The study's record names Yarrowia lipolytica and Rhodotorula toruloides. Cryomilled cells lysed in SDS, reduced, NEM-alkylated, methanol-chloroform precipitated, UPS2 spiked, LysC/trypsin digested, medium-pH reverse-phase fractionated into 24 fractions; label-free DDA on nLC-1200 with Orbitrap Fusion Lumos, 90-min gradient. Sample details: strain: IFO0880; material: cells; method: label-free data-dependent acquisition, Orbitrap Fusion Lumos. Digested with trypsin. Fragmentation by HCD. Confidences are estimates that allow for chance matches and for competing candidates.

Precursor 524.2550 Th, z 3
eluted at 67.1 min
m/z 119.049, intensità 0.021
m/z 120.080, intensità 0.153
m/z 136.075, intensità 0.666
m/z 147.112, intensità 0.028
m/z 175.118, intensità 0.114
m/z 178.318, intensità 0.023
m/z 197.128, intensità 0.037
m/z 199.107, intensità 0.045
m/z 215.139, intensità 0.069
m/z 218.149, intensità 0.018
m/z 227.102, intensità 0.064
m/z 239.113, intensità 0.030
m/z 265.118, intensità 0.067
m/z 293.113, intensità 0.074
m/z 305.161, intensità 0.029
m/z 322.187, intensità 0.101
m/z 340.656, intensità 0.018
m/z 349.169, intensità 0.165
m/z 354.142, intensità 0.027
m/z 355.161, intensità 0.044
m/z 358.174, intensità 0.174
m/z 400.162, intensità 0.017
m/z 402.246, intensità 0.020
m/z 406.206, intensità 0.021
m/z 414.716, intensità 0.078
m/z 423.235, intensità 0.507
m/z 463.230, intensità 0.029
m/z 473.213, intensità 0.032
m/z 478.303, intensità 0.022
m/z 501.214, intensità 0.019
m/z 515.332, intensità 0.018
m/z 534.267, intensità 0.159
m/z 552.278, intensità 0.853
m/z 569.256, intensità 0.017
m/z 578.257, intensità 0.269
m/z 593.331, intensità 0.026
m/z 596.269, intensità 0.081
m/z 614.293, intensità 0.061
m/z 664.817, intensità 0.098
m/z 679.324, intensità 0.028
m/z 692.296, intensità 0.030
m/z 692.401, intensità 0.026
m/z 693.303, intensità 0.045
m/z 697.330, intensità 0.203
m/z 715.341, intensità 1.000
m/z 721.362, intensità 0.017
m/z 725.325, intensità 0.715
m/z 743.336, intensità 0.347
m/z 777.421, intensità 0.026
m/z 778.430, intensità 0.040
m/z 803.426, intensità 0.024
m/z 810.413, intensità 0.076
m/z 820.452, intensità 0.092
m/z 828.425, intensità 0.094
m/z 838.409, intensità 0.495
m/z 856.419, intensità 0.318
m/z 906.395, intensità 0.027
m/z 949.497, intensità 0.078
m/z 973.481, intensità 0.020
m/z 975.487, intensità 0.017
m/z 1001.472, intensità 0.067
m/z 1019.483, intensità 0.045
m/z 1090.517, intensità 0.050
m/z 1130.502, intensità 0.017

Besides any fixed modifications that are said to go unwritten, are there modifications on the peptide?
No, none to report.

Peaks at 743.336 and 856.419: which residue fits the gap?
A residue mass of 113.084, that of leucine or isoleucine (L/I), matches the observed gap of 113.083.

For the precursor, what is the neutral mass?
The value is 1569.743 Da, the product of (m/z − 1.00728) and 3.

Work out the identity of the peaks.
175.12 y1 +R | 322.19 y2 +F | 423.24 y3 +T | 552.28 y4 +E | 715.34 y5 +Y | 358.17 y5^2 | 828.43 y6 +L | 414.72 y6^2 | 975.49 y7 +F | 1090.52 y8 +D | 614.29 y9^2 +H | 664.82 y10^2 +T | 721.36 y11^2 +I | 596.27 b5 | 743.34 b6 +F | 856.42 b7 +L | 1019.48 b8 +Y | 305.16 y2-17 | 406.21 y3-17 | 534.27 y4-18 | 697.33 y5-18 | 349.17 y5-18^2 | 810.41 y6-18 | 463.23 b4-18 | 578.26 b5-18 | 725.33 b6-18 | 838.41 b7-18 | 1001.47 b8-18 | 215.14 a2 | 239.11 internal TH | 265.12 internal YE-28 | 293.11 internal YE | 354.14 internal THD | 400.16 internal HDF | 120.08 immonium F | 136.08 immonium Y

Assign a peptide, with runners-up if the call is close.
#1 EITHDFLYETFR | high, 99%
Likely also present: GREEGYVDFLNIR (3+, m/z 523.27): 402.25 y3 | 515.33 y4 | 692.30 b6 | 777.42 y6 | 906.40 b8